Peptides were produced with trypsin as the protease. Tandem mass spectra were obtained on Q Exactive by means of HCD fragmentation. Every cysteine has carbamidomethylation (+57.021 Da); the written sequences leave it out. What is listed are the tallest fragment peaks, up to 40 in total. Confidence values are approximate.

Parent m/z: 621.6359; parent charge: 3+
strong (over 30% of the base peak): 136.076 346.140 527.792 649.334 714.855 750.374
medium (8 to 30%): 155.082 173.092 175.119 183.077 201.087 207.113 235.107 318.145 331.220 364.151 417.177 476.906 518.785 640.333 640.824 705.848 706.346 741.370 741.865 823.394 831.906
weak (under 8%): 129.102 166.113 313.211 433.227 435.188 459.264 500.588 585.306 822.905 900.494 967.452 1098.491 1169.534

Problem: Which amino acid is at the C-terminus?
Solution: R, that is, arginine.

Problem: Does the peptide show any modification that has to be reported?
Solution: No, nothing to report.

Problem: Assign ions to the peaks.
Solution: {"136.076": "Imm-Y", "166.113": "y2++", "173.092": "a2", "175.119": "y1", "183.077": "b2-H2O", "201.087": "b2", "207.113": "internal AY-CO", "235.107": "internal AY", "313.211": "y2-H2O", "331.220": "y2", "346.140": "b3-H2O", "364.151": "b3", "417.177": "b4-H2O", "435.188": "b4", "459.264": "y8++", "500.588": "y14+++", "518.785": "y9-H2O++", "527.792": "y9++", "585.306": "y10++", "640.333": "y12-H2O++", "640.824": "y12-NH3++", "649.334": "y12++", "705.848": "y13-H2O++", "706.346": "y13-NH3++", "714.855": "y13++", "741.370": "y14-H2O++", "741.865": "y14-NH3++", "750.374": "y14++", "822.905": "y15-H2O++", "823.394": "y15-NH3++", "831.906": "y15++", "900.494": "y8-NH3"}

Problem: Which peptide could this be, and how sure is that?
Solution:
1. EAYAMGADHGTLISDRR, 0.99